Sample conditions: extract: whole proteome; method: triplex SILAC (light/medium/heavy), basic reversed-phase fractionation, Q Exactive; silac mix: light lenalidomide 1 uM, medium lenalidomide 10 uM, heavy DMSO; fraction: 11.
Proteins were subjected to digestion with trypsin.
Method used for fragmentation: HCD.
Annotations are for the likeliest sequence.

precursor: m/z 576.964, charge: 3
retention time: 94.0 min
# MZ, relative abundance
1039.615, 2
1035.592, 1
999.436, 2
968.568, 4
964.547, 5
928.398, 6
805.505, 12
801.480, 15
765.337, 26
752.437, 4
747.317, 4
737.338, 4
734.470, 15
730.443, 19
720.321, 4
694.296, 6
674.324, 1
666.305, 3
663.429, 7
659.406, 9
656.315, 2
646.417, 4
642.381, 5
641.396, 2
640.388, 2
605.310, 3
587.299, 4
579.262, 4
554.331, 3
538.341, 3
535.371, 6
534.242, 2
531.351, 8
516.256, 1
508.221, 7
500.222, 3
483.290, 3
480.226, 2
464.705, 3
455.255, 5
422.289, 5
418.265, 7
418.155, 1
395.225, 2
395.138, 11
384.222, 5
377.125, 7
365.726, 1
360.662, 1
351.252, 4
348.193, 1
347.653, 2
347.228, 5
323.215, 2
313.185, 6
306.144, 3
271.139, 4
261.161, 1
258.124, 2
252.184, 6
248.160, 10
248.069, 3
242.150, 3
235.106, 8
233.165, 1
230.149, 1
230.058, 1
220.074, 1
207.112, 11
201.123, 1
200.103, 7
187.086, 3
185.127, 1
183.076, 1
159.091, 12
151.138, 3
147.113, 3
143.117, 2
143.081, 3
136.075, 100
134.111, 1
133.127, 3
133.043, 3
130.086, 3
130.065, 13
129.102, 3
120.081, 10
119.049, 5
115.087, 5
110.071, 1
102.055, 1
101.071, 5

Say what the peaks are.
147.113	y1 +K
248.160	y2 +T
347.228	y3 +V
418.265	y4 +A
531.351	y5 +L
659.406	y6 +Q
730.443	y7 +A
365.726	y7++
801.480	y8 +A
964.547	y9 +Y
248.069	b2 +C(+57.02)S
395.138	b3 +F
508.221	b4 +L
694.296	b5 +W
765.337	b6 +A
928.398	b7 +Y
999.436	b8 +A
129.102	y1-H2O
130.086	y1-NH3
230.149	y2-H2O
201.123	y4-NH3++
641.396	y6-H2O
642.381	y6-NH3
230.058	b2-H2O
377.125	b3-H2O
133.043	a1
220.074	a2
480.226	a4
666.305	a5
737.338	a6
115.087	int. AA-CO
143.081	int. AA
185.127	int. LA
200.103	int. AQ
207.112	int. SF-CO
233.165	int. FL-CO
235.106	int. SF
242.150	int. QL
258.124	int. WA
261.161	int. FL
271.139	int. AAQ
306.144	int. AYA
313.185	int. AQL
348.193	int. SFL
384.222	int. AAQL
101.071	imm. Q
120.081	imm. F
136.075	imm. Y
159.091	imm. W

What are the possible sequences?
C(+57.02)SFLWAYAAQLAVTK (confidence 0.99)

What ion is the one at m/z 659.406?
The ion y6 gives the peak at m/z 659.406; it corresponds to the last 6 residues (QLAVTK), charge 1+.